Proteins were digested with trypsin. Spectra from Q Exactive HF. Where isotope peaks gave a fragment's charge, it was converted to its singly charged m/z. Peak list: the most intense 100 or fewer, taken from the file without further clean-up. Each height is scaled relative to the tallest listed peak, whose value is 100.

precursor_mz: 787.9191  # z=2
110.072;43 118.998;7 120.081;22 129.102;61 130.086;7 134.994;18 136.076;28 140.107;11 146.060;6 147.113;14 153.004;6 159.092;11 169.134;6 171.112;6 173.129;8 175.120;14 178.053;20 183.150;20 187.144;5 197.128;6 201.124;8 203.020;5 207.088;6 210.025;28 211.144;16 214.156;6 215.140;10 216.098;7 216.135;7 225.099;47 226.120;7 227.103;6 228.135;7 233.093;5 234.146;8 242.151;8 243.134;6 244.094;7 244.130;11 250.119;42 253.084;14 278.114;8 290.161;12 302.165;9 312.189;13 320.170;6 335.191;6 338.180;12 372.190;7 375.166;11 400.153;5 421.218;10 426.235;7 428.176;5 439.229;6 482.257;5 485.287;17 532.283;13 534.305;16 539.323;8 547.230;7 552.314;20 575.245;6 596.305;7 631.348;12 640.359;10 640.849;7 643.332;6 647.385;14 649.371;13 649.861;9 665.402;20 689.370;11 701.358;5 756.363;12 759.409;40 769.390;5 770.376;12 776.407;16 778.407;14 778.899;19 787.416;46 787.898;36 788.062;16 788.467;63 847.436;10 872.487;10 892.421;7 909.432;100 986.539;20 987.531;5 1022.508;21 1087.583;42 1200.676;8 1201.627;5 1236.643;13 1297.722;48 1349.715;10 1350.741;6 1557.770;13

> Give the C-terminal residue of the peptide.
R = arginine.

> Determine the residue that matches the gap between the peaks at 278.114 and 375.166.
It works out to 97.052, which fits proline (P) (residue mass 97.053).

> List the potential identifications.
- NYPLTNIQVNGVSR 0.99

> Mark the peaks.
imm(Y): 136.076
y1: 175.120
int. GVS-18: 226.120
int. GVS: 244.130
a2: 250.119
b2: 278.114
int. PLT: 312.189
b3: 375.166
int. PLTN: 426.235
y5: 532.283
y6: 631.348
y12-18^2+: 640.359
y12-17^2+: 640.849
y12^2+: 649.371
y7: 759.409
y8: 872.487
y9: 986.539
y10: 1087.583
y11: 1200.676
y12: 1297.722

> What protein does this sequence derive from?
E3 ubiquitin-protein ligase listerin (RKR1, Q04781, Saccharomyces cerevisiae), residues 1448 to 1461.

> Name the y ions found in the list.
y1, y5, y6, y7, y8, y9, y10, y11 and y12.

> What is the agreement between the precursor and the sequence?
m/z calculated: 787.9179. Resulting error: +1.5 ppm.

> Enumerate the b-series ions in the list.
b2 and b3.